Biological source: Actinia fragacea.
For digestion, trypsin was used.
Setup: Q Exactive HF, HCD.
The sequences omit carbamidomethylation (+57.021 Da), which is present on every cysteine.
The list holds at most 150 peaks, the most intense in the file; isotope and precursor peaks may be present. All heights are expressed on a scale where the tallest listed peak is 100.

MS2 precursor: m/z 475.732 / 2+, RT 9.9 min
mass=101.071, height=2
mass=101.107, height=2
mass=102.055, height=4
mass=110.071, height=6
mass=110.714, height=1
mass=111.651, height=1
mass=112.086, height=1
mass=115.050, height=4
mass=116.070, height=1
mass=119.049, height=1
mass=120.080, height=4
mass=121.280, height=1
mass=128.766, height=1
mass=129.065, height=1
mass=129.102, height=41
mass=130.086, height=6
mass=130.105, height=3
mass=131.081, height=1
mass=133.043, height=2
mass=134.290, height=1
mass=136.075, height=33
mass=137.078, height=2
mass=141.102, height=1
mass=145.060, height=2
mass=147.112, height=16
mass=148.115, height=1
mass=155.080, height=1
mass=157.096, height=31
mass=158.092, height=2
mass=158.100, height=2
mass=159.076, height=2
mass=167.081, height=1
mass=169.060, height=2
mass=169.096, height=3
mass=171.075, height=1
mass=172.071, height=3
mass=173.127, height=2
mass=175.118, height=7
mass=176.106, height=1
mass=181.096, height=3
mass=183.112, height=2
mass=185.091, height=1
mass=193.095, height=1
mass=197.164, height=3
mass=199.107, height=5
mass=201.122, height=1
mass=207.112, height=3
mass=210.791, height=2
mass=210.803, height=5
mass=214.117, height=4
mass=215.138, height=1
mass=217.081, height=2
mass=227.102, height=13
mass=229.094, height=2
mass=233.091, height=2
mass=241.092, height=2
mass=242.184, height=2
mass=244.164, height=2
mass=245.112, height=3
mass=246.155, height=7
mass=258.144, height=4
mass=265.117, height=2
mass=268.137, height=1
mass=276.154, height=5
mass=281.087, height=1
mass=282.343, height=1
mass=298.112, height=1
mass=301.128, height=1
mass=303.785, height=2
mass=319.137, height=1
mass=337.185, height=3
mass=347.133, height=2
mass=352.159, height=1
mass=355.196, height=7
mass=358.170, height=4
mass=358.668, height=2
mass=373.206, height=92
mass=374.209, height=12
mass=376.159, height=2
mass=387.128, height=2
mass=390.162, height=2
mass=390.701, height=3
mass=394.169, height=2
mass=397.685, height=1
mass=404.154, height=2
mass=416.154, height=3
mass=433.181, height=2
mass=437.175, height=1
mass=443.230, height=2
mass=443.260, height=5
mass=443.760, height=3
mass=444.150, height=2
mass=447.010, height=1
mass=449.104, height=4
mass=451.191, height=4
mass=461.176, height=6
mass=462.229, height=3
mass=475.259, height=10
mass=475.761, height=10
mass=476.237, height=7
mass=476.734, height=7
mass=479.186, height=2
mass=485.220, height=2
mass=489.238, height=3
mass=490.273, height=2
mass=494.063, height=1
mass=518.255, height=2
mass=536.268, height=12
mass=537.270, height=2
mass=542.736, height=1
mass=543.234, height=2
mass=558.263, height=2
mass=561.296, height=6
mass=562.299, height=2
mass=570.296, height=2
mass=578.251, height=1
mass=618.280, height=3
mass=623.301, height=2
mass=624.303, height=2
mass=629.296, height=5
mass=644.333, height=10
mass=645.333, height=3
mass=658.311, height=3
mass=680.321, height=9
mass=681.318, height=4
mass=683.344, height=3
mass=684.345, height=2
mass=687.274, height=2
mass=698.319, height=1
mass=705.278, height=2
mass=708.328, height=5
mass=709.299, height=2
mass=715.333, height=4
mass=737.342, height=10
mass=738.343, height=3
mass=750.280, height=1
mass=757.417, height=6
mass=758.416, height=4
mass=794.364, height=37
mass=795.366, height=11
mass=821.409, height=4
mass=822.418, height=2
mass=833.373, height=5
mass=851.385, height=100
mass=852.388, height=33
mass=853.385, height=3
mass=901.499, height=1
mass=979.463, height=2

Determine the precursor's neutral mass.
That works out to 949.449 Da: (m/z − 1.00728) × 2.

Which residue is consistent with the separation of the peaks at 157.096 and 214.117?
A residue mass of 57.021, that of glycine (G), matches the observed gap of 57.021.

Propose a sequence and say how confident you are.
VGGGGSYPEK
Confidence: very high

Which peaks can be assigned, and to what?
851.385 y9 | 373.206 y3 | 129.102 a2 | 794.364 y8 | 136.075 imm Y | 852.388 y9 isotope | 157.096 b2 | 147.112 y1 | 227.102 PE internal | 374.209 y3 isotope | 536.268 y4 | 795.366 y8 isotope | 737.342 y7 | 680.321 y6 | 355.196 y3-H2O | 130.086 y1-NH3 | 833.373 y9-H2O | 199.107 PE-CO internal | 276.154 y2 | 214.117 b3 | 115.050 GG internal | 681.318 y6 isotope | 258.144 y2-H2O | 102.055 imm E | 853.385 y9 2nd isotope | 738.343 y7 isotope | 172.071 GGG internal | 130.105 a2 isotope | 623.301 y5 | 537.270 y4 isotope | 158.100 b2 isotope | 229.094 GGGG internal | 518.255 y4-H2O | 145.060 GS internal | 624.303 y5 isotope | 101.107 imm K | 390.162 YPE internal | 137.078 imm Y isotope | 148.115 y1 isotope | 397.685 y8^2+ | 578.251 b7